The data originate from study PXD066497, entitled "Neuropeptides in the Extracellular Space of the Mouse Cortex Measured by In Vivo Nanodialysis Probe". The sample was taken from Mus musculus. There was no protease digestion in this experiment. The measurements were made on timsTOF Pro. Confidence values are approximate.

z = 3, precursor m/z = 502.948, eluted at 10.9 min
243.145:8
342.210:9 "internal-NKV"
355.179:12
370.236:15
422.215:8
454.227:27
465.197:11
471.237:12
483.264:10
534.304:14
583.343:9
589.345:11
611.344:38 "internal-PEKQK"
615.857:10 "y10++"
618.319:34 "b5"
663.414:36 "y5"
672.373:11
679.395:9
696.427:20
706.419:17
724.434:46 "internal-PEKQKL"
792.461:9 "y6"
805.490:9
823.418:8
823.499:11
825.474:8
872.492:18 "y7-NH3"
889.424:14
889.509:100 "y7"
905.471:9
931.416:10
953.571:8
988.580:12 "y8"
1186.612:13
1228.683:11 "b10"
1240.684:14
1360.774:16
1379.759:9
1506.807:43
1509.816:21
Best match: FENKVPEKQKLF - very high, 99%
Molecular formula: C71H111N17O19 | Theoretical neutral mass: 1505.8242 Da | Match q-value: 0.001 | Taxon: Mus musculus